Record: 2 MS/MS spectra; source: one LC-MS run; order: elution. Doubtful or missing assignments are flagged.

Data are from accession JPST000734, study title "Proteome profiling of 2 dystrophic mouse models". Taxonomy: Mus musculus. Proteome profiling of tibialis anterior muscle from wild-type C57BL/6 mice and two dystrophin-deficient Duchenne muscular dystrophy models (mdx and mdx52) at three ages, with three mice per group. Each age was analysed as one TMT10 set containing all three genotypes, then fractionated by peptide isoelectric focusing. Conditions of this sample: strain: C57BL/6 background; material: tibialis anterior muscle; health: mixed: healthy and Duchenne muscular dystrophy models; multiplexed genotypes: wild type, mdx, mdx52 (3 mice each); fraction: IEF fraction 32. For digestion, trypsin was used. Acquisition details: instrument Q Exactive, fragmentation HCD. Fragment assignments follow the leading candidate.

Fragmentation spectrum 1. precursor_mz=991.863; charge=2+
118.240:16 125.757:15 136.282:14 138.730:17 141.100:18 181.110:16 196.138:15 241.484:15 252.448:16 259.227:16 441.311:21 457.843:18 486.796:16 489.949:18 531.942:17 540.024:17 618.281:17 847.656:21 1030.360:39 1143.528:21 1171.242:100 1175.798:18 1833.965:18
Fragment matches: none made
Proposed sequence: unknown

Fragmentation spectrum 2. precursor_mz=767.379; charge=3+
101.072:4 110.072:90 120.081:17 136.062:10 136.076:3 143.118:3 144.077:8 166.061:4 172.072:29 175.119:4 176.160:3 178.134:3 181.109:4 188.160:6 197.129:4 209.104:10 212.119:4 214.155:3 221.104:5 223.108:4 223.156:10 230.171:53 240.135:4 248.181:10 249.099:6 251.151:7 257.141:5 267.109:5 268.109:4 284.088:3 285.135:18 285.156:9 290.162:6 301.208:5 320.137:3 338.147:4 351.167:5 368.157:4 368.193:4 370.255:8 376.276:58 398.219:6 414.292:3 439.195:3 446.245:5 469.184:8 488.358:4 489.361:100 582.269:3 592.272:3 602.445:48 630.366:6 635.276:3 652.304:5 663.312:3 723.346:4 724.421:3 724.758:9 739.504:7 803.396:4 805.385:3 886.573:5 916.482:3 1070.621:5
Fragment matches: none made
Proposed sequence: unassigned